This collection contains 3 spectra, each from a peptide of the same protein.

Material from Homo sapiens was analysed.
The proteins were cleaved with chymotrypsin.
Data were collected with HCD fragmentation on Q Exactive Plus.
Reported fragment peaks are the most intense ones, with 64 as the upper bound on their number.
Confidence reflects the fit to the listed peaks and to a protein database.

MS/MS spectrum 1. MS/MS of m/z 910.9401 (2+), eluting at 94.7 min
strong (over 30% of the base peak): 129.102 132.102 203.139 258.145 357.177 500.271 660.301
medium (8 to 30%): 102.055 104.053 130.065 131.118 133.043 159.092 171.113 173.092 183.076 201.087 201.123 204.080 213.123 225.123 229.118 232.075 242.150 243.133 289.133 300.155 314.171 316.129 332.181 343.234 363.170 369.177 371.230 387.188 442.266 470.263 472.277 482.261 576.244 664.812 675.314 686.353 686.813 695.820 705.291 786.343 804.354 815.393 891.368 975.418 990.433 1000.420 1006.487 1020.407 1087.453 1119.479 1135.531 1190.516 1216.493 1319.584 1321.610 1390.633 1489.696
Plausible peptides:
1. SGLLEWEC[Carbamidomethyl]KTDAVEAL, very strong, 99%
Annotated peaks:
immonium E: 102.055
y1: 132.102
immonium C(cam): 133.043
immonium W: 159.092
internal GL: 171.113
internal EA-CO: 173.092
internal EA-H2O: 183.076
internal EA: 201.087
internal VE-CO: 201.123
y2: 203.139
internal LE-H2O: 225.123
internal VE: 229.118
internal LE: 243.133
b3: 258.145
internal C[Carbamidomethyl]K: 289.133
internal AVE: 300.155
y3-H2O: 314.171
internal EW: 316.129
y3: 332.181
a4: 343.234
b4: 371.230
internal TDAV: 387.188
a5: 472.277
b5-H2O: 482.261
b5: 500.271
b11²⁺: 660.301
b6: 686.353
b12-H2O²⁺: 686.813
b12²⁺: 695.820
b7: 815.393
b8: 975.418
y9: 1006.487
y10: 1135.531
b11: 1319.584
y11: 1321.610
b12: 1390.633
b13: 1489.696

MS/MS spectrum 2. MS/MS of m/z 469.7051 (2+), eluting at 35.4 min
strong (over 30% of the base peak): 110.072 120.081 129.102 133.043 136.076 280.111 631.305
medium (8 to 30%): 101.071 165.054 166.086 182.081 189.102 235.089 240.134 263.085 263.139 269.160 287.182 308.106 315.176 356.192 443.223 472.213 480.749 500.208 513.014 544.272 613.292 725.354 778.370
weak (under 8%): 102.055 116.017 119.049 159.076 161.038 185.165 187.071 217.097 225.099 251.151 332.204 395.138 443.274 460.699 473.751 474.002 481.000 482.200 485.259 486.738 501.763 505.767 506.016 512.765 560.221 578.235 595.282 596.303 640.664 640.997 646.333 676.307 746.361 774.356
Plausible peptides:
1. C[Carbamidomethyl]FSTSSHL, very strong, 99%
Annotated peaks:
immonium H: 110.072
immonium F: 120.081
a1: 133.043
internal SH: 225.099
y2-H2O: 251.151
y2: 269.160
a2: 280.111
b2: 308.106
y3: 356.192
b3: 395.138
y4: 443.223
parent-H2O²⁺: 460.699
y5: 544.272
y6-H2O: 613.292
y6: 631.305
y7: 778.370

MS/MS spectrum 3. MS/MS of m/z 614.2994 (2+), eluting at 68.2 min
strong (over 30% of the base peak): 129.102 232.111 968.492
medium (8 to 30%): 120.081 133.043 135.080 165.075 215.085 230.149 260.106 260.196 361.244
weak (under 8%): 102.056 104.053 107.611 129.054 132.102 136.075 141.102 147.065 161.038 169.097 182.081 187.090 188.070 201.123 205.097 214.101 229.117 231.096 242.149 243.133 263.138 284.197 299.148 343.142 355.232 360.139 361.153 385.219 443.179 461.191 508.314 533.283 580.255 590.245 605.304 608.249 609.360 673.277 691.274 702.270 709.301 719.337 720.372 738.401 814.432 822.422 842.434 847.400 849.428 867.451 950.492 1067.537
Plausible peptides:
1. C[Carbamidomethyl]VTEETFTKL, very strong, 99%
Annotated peaks:
immonium E: 102.056
immonium F: 120.081
y1: 132.102
a1: 133.043
internal VT: 201.123
internal TK: 230.149
internal TE: 231.096
a2: 232.111
b2: 260.106
y2: 260.196
b3-H2O: 343.142
internal TEE: 360.139
b3: 361.153
y3: 361.244
internal TEET: 461.191
y4: 508.314
y5: 609.360
b6-H2O: 702.270
y6: 738.401
y7-H2O: 849.428
y7: 867.451
y8: 968.492

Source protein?
Heterogeneous nuclear ribonucleoprotein L-like (HNRNPLL, Q8WVV9).

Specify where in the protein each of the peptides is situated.
CVTEETFTKL (464-473), SGLLEWECKTDAVEAL (498-513), CFSTSSHL (535-542).

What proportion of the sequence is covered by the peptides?
Residues covered: 34; residues in the protein: 542; coverage: 6%.